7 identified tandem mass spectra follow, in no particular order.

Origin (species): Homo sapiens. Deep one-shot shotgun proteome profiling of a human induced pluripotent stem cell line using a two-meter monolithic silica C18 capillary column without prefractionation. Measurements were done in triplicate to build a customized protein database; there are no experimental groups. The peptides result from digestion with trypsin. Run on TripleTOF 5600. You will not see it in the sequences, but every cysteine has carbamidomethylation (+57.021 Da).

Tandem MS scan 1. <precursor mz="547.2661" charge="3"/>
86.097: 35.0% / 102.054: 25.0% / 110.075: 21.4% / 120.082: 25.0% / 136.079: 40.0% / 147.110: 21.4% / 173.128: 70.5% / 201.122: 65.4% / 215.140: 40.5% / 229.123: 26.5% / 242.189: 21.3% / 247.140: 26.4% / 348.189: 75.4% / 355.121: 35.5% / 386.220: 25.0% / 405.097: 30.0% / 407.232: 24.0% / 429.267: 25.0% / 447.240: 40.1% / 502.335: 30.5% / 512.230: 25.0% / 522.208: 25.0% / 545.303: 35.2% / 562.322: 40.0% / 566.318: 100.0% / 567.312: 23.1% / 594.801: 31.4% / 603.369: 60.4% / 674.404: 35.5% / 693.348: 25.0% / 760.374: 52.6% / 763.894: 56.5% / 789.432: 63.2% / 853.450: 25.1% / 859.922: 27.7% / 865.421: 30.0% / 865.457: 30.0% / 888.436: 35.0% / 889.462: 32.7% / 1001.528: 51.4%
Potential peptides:
#1 TVFVCDEDATLELK - strong
Intensity explained: 32%
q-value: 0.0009
Neutral mass: 1638.776 Da
Order taken from the database: T1-V2, V4-E7, T10-L13
Fragment assignments:
86.097: 35.0% "imm L/I" / 102.054: 25.0% "imm E" / 110.075: 21.4% "unassigned" / 120.082: 25.0% "imm F" / 136.079: 40.0% "unassigned" / 147.110: 21.4% "y1" / 173.128: 70.5% "a2" / 201.122: 65.4% "b2" / 215.140: 40.5% "unassigned" / 229.123: 26.5% "unassigned" / 242.189: 21.3% "unassigned" / 247.140: 26.4% "unassigned" / 348.189: 75.4% "b3" / 355.121: 35.5% "unassigned" / 386.220: 25.0% "unassigned" / 405.097: 30.0% "unassigned" / 407.232: 24.0% "unassigned" / 429.267: 25.0% "unassigned" / 447.240: 40.1% "unassigned" / 502.335: 30.5% "unassigned" / 512.230: 25.0% "unassigned" / 522.208: 25.0% "unassigned" / 545.303: 35.2% "unassigned" / 562.322: 40.0% "unassigned" / 566.318: 100.0% "unassigned" / 567.312: 23.1% "unassigned" / 594.801: 31.4% "unassigned" / 603.369: 60.4% "y5" / 674.404: 35.5% "y6" / 693.348: 25.0% "unassigned" / 760.374: 52.6% "unassigned" / 763.894: 56.5% "unassigned" / 789.432: 63.2% "y7" / 853.450: 25.1% "unassigned" / 859.922: 27.7% "unassigned" / 865.421: 30.0% "unassigned" / 865.457: 30.0% "unassigned" / 888.436: 35.0% "unassigned" / 889.462: 32.7% "unassigned" / 1001.528: 51.4% "unassigned"

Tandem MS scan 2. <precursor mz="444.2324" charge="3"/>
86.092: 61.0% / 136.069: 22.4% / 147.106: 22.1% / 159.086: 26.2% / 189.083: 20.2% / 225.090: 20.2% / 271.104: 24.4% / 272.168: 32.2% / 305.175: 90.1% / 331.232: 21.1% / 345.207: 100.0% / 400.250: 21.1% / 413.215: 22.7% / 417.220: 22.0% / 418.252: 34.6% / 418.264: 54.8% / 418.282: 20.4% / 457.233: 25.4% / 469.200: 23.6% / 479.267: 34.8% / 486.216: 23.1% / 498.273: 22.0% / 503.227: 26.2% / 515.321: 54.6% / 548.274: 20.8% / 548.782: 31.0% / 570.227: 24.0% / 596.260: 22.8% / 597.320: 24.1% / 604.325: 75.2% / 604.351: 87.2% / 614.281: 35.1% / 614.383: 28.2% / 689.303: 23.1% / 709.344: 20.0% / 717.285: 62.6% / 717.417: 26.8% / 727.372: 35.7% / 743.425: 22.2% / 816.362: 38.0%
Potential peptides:
#1 LEQDQLWIGTK - strong
Intensity explained: 25%
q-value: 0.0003
Neutral mass: 1329.675 Da
Order taken from the database: L1-D4, I8-K11
Fragment assignments:
86.092: 61.0% "unassigned" / 136.069: 22.4% "unassigned" / 147.106: 22.1% "unassigned" / 159.086: 26.2% "unassigned" / 189.083: 20.2% "unassigned" / 225.090: 20.2% "unassigned" / 271.104: 24.4% "unassigned" / 272.168: 32.2% "unassigned" / 305.175: 90.1% "unassigned" / 331.232: 21.1% "unassigned" / 345.207: 100.0% "unassigned" / 400.250: 21.1% "y4-H2O" / 413.215: 22.7% "unassigned" / 417.220: 22.0% "unassigned" / 418.252: 34.6% "unassigned" / 418.264: 54.8% "y4" / 418.282: 20.4% "unassigned" / 457.233: 25.4% "unassigned" / 469.200: 23.6% "b4-NH3" / 479.267: 34.8% "unassigned" / 486.216: 23.1% "b4" / 498.273: 22.0% "unassigned" / 503.227: 26.2% "unassigned" / 515.321: 54.6% "unassigned" / 548.274: 20.8% "unassigned" / 548.782: 31.0% "unassigned" / 570.227: 24.0% "unassigned" / 596.260: 22.8% "b5-H2O" / 597.320: 24.1% "unassigned" / 604.325: 75.2% "unassigned" / 604.351: 87.2% "y5" / 614.281: 35.1% "b5" / 614.383: 28.2% "unassigned" / 689.303: 23.1% "unassigned" / 709.344: 20.0% "b6-H2O" / 717.285: 62.6% "unassigned" / 717.417: 26.8% "y6" / 727.372: 35.7% "b6" / 743.425: 22.2% "unassigned" / 816.362: 38.0% "unassigned"

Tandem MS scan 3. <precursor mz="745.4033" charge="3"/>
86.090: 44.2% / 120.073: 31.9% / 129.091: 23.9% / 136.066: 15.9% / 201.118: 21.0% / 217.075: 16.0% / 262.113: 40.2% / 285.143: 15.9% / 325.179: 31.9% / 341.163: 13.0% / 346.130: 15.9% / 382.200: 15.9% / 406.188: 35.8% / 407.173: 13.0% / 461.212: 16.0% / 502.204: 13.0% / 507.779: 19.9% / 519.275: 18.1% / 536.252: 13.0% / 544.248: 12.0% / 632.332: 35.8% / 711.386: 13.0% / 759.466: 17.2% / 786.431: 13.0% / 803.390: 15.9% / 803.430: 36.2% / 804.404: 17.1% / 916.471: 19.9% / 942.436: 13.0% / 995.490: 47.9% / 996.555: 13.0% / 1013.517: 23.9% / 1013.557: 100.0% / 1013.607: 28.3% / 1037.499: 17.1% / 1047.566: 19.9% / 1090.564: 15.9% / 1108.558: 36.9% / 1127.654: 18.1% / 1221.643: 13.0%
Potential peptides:
#1 AKFDGIFESLLPINGLLSGDK - strong
Intensity explained: 37%
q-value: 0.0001
Neutral mass: 2233.188 Da
Order taken from the database: A1-I6, F7-S9, P12-I13, N14-L16, S18-K21
Fragment assignments:
86.090: 44.2% "unassigned" / 120.073: 31.9% "unassigned" / 129.091: 23.9% "unassigned" / 136.066: 15.9% "unassigned" / 201.118: 21.0% "unassigned" / 217.075: 16.0% "unassigned" / 262.113: 40.2% "unassigned" / 285.143: 15.9% "unassigned" / 325.179: 31.9% "unassigned" / 341.163: 13.0% "unassigned" / 346.130: 15.9% "unassigned" / 382.200: 15.9% "unassigned" / 406.188: 35.8% "y4" / 407.173: 13.0% "unassigned" / 461.212: 16.0% "unassigned" / 502.204: 13.0% "unassigned" / 507.779: 19.9% "unassigned" / 519.275: 18.1% "y5" / 536.252: 13.0% "unassigned" / 544.248: 12.0% "unassigned" / 632.332: 35.8% "b6" / 711.386: 13.0% "unassigned" / 759.466: 17.2% "unassigned" / 786.431: 13.0% "unassigned" / 803.390: 15.9% "unassigned" / 803.430: 36.2% "y8" / 804.404: 17.1% "unassigned" / 916.471: 19.9% "unassigned" / 942.436: 13.0% "unassigned" / 995.490: 47.9% "b9" / 996.555: 13.0% "y10-NH3" / 1013.517: 23.9% "unassigned" / 1013.557: 100.0% "y10" / 1013.607: 28.3% "unassigned" / 1037.499: 17.1% "unassigned" / 1047.566: 19.9% "unassigned" / 1090.564: 15.9% "b10-H2O" / 1108.558: 36.9% "b10" / 1127.654: 18.1% "unassigned" / 1221.643: 13.0% "b11"

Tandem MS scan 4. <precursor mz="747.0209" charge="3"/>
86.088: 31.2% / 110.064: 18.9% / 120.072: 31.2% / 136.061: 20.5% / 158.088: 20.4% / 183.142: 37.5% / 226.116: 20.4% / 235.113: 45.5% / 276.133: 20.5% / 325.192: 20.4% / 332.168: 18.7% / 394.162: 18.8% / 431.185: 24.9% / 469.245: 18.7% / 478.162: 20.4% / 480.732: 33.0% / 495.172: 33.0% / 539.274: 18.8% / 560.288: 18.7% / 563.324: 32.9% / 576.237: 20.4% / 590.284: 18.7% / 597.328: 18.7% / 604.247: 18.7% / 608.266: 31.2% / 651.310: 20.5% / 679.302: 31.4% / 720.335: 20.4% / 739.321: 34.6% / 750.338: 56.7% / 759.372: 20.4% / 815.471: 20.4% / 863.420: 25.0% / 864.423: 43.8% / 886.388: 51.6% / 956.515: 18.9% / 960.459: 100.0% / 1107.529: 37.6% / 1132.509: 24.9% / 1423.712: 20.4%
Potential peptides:
#1 FVPTDCPPAFFPLAAICCR - strong
Intensity explained: 33%
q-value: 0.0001
Neutral mass: 2238.041 Da
Order taken from the database: F1-F10, C17-R19
Fragment assignments:
86.088: 31.2% "unassigned" / 110.064: 18.9% "unassigned" / 120.072: 31.2% "unassigned" / 136.061: 20.5% "unassigned" / 158.088: 20.4% "unassigned" / 183.142: 37.5% "unassigned" / 226.116: 20.4% "unassigned" / 235.113: 45.5% "unassigned" / 276.133: 20.5% "unassigned" / 325.192: 20.4% "unassigned" / 332.168: 18.7% "unassigned" / 394.162: 18.8% "unassigned" / 431.185: 24.9% "unassigned" / 469.245: 18.7% "unassigned" / 478.162: 20.4% "y3-NH3" / 480.732: 33.0% "unassigned" / 495.172: 33.0% "y3" / 539.274: 18.8% "unassigned" / 560.288: 18.7% "internal PPAFF" / 563.324: 32.9% "unassigned" / 576.237: 20.4% "unassigned" / 590.284: 18.7% "unassigned" / 597.328: 18.7% "unassigned" / 604.247: 18.7% "unassigned" / 608.266: 31.2% "y4" / 651.310: 20.5% "unassigned" / 679.302: 31.4% "y5" / 720.335: 20.4% "unassigned" / 739.321: 34.6% "unassigned" / 750.338: 56.7% "y6" / 759.372: 20.4% "unassigned" / 815.471: 20.4% "unassigned" / 863.420: 25.0% "y7" / 864.423: 43.8% "unassigned" / 886.388: 51.6% "unassigned" / 956.515: 18.9% "unassigned" / 960.459: 100.0% "y8" / 1107.529: 37.6% "y9" / 1132.509: 24.9% "b10" / 1423.712: 20.4% "unassigned"

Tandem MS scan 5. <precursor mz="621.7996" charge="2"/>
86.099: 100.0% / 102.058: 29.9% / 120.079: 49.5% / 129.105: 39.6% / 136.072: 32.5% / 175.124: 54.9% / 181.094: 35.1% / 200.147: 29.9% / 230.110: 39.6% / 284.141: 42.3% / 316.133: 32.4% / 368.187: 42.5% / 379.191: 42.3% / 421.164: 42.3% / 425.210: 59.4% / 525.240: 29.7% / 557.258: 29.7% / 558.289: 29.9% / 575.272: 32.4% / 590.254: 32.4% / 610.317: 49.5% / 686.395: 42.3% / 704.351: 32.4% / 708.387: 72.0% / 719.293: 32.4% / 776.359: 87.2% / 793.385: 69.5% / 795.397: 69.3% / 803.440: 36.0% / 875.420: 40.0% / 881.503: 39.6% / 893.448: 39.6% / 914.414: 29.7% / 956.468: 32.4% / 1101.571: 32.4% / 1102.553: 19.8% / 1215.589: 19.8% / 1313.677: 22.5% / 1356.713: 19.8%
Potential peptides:
#1 SAAVCTAYLMR - strong
Intensity explained: 13%
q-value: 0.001
Neutral mass: 1241.585 Da
Order taken from the database: S1-A3, C5-T6, A7-R11
Fragment assignments:
86.099: 100.0% "imm L/I" / 102.058: 29.9% "unassigned" / 120.079: 49.5% "unassigned" / 129.105: 39.6% "unassigned" / 136.072: 32.5% "unassigned" / 175.124: 54.9% "unassigned" / 181.094: 35.1% "unassigned" / 200.147: 29.9% "unassigned" / 230.110: 39.6% "b3" / 284.141: 42.3% "unassigned" / 316.133: 32.4% "unassigned" / 368.187: 42.5% "unassigned" / 379.191: 42.3% "unassigned" / 421.164: 42.3% "unassigned" / 425.210: 59.4% "unassigned" / 525.240: 29.7% "unassigned" / 557.258: 29.7% "unassigned" / 558.289: 29.9% "unassigned" / 575.272: 32.4% "unassigned" / 590.254: 32.4% "b6" / 610.317: 49.5% "unassigned" / 686.395: 42.3% "unassigned" / 704.351: 32.4% "unassigned" / 708.387: 72.0% "unassigned" / 719.293: 32.4% "unassigned" / 776.359: 87.2% "unassigned" / 793.385: 69.5% "unassigned" / 795.397: 69.3% "unassigned" / 803.440: 36.0% "unassigned" / 875.420: 40.0% "unassigned" / 881.503: 39.6% "unassigned" / 893.448: 39.6% "unassigned" / 914.414: 29.7% "y7" / 956.468: 32.4% "unassigned" / 1101.571: 32.4% "unassigned" / 1102.553: 19.8% "unassigned" / 1215.589: 19.8% "unassigned" / 1313.677: 22.5% "unassigned" / 1356.713: 19.8% "unassigned"

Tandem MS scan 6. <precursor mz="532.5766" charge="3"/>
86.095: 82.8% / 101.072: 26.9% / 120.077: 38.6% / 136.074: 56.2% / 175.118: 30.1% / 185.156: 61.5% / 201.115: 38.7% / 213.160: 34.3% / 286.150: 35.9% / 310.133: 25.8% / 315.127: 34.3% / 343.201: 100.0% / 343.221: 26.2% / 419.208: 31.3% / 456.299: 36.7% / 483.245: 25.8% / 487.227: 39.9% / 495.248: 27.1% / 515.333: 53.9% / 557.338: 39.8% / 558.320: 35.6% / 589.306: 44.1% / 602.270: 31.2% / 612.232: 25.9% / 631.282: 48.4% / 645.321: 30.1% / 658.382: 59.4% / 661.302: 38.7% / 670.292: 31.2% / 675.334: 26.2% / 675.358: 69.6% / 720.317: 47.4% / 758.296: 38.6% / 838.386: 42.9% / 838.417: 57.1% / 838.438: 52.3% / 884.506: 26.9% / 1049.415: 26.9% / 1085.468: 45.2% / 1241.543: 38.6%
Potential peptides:
#1 DQADEAQYCQLVR - strong
Intensity explained: 29%
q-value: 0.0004
Neutral mass: 1594.708 Da
Order taken from the database: D1-A3, D4-Q7, Q10-V12
Fragment assignments:
86.095: 82.8% "imm L/I" / 101.072: 26.9% "imm Q" / 120.077: 38.6% "unassigned" / 136.074: 56.2% "imm Y" / 175.118: 30.1% "y1" / 185.156: 61.5% "unassigned" / 201.115: 38.7% "unassigned" / 213.160: 34.3% "unassigned" / 286.150: 35.9% "unassigned" / 310.133: 25.8% "unassigned" / 315.127: 34.3% "b3" / 343.201: 100.0% "unassigned" / 343.221: 26.2% "unassigned" / 419.208: 31.3% "unassigned" / 456.299: 36.7% "unassigned" / 483.245: 25.8% "unassigned" / 487.227: 39.9% "unassigned" / 495.248: 27.1% "unassigned" / 515.333: 53.9% "y4" / 557.338: 39.8% "unassigned" / 558.320: 35.6% "unassigned" / 589.306: 44.1% "unassigned" / 602.270: 31.2% "unassigned" / 612.232: 25.9% "b6-H2O" / 631.282: 48.4% "unassigned" / 645.321: 30.1% "unassigned" / 658.382: 59.4% "unassigned" / 661.302: 38.7% "unassigned" / 670.292: 31.2% "unassigned" / 675.334: 26.2% "unassigned" / 675.358: 69.6% "y5" / 720.317: 47.4% "unassigned" / 758.296: 38.6% "b7" / 838.386: 42.9% "unassigned" / 838.417: 57.1% "y6" / 838.438: 52.3% "unassigned" / 884.506: 26.9% "unassigned" / 1049.415: 26.9% "unassigned" / 1085.468: 45.2% "unassigned" / 1241.543: 38.6% "unassigned"

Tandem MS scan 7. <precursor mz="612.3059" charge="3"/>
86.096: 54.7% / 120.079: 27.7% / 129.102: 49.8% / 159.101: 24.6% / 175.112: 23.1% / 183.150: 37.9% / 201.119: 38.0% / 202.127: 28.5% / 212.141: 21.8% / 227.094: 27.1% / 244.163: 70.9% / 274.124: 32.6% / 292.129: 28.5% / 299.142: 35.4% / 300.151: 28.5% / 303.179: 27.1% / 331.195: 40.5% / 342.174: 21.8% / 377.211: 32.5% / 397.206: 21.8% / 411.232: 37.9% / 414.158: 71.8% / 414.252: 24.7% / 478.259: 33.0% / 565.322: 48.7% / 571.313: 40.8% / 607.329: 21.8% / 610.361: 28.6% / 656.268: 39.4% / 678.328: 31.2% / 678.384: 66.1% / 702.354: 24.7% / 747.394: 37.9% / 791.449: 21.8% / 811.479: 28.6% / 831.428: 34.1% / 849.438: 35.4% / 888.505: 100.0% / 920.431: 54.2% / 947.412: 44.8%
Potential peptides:
#1 FSGLPSNDEPILSFSPK - strong
Intensity explained: 41%
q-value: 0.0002
Neutral mass: 1833.896 Da
Order taken from the database: F1-G3, L4-E9, L12-S13, P16-K17
Fragment assignments:
86.096: 54.7% "imm L/I" / 120.079: 27.7% "imm F" / 129.102: 49.8% "y1-H2O" / 159.101: 24.6% "unassigned" / 175.112: 23.1% "unassigned" / 183.150: 37.9% "unassigned" / 201.119: 38.0% "unassigned" / 202.127: 28.5% "unassigned" / 212.141: 21.8% "unassigned" / 227.094: 27.1% "unassigned" / 244.163: 70.9% "y2" / 274.124: 32.6% "unassigned" / 292.129: 28.5% "b3" / 299.142: 35.4% "unassigned" / 300.151: 28.5% "unassigned" / 303.179: 27.1% "unassigned" / 331.195: 40.5% "y3" / 342.174: 21.8% "unassigned" / 377.211: 32.5% "unassigned" / 397.206: 21.8% "unassigned" / 411.232: 37.9% "unassigned" / 414.158: 71.8% "internal PSND" / 414.252: 24.7% "unassigned" / 478.259: 33.0% "y4" / 565.322: 48.7% "unassigned" / 571.313: 40.8% "unassigned" / 607.329: 21.8% "unassigned" / 610.361: 28.6% "unassigned" / 656.268: 39.4% "unassigned" / 678.328: 31.2% "unassigned" / 678.384: 66.1% "y6" / 702.354: 24.7% "unassigned" / 747.394: 37.9% "unassigned" / 791.449: 21.8% "y7" / 811.479: 28.6% "unassigned" / 831.428: 34.1% "unassigned" / 849.438: 35.4% "unassigned" / 888.505: 100.0% "y8" / 920.431: 54.2% "unassigned" / 947.412: 44.8% "b9"